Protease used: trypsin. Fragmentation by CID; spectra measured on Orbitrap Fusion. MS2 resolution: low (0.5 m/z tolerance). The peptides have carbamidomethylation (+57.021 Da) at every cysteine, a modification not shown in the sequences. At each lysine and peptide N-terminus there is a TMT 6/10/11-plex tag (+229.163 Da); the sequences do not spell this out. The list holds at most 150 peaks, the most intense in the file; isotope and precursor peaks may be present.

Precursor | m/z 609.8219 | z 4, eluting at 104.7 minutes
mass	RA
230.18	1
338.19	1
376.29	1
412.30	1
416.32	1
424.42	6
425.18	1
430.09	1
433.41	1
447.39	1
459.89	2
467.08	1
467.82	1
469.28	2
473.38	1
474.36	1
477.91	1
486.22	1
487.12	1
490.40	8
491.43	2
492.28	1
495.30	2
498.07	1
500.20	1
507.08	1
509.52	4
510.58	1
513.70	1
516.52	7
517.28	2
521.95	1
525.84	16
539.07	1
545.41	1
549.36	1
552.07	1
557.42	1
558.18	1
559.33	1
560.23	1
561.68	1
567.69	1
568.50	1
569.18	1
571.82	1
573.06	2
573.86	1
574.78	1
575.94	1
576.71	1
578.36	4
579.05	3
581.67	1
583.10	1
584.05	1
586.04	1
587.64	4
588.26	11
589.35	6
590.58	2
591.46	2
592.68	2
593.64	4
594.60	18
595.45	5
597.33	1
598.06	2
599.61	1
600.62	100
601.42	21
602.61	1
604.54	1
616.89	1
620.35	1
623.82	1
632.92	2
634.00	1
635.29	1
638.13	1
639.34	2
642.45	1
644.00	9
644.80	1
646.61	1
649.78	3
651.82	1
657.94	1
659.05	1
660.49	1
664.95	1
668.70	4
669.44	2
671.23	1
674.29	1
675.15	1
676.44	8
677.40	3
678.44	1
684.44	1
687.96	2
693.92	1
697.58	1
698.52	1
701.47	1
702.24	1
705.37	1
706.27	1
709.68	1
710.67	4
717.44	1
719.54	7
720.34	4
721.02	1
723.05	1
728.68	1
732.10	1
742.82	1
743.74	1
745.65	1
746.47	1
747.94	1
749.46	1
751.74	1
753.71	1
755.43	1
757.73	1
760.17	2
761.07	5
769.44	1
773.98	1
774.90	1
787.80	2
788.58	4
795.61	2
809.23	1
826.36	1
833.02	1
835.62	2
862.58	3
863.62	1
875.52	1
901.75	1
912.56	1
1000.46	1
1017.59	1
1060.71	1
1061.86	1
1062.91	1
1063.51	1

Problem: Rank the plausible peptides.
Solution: RAGAFDAVPCYHWSVGGK - 0.99

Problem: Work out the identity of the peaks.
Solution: 525.84 (b12 3+), 644.00 (b15-H2O 3+ or b15-NH3 3+), 676.44 (y5), 490.40 (y3), 719.54 (b11 2+), 424.42 (b6 2+), 509.52 (b8 2+), 677.40 (y5 13C), 862.58 (y6), 760.17 (y11 2+), 459.89 (b7 2+), 491.43 (y3 13C), 863.62 (y6 13C)

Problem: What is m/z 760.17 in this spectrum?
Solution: m/z 760.17: y11 2+, the last 11 residues (VPCYHWSVGGK), charge 2+.

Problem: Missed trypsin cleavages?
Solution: The enzyme failed to cut after R1, giving a count of 1.

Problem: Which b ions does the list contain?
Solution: b6, b7, b8, b11 and b12.

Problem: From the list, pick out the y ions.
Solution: y3, y5, y6 and y11.